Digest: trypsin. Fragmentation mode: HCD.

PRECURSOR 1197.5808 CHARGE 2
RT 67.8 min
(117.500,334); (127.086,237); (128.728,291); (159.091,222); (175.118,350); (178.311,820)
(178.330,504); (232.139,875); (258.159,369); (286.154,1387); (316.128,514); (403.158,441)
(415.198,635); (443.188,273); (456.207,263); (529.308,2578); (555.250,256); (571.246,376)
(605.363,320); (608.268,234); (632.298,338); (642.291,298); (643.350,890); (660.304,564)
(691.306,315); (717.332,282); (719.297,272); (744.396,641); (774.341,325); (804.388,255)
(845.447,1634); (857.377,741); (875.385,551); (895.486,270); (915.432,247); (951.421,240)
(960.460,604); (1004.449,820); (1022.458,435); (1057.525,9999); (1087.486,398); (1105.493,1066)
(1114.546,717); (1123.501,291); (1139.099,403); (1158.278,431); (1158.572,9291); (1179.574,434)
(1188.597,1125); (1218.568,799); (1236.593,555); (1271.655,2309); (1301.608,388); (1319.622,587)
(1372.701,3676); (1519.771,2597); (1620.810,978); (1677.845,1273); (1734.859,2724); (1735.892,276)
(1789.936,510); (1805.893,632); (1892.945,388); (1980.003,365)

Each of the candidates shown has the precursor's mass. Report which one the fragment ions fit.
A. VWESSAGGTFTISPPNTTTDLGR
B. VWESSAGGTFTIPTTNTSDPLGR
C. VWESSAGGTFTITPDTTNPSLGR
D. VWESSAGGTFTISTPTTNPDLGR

C (VWESSAGGTFTITPDTTNPSLGR).

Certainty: very high
Matched peaks: y10 (1057.525); y11 (1158.572); y13 (1372.701); y17 (1734.859); y14 (1519.771); y5 (529.308); y12 (1271.655); y8 (845.447); b2 (286.154); y16 (1677.845); b11-H2O (1105.493); y15 (1620.810); y6 (643.350); y2 (232.139); b10-H2O (1004.449); b12-H2O (1218.568); b9-H2O (857.377); y7 (744.396); b3 (415.198); y18 (1805.893); y9 (960.460); b13-H2O (1319.622); b6 (660.304); b12 (1236.593); b9 (875.385); int WE (316.128); int WES (403.158); b10 (1022.458); y19 (1892.945); b5-H2O (571.246); a2 (258.159); y1 (175.118); a6 (632.298); b8 (774.341); b6-H2O (642.291); b11 (1123.501); imm W (159.091)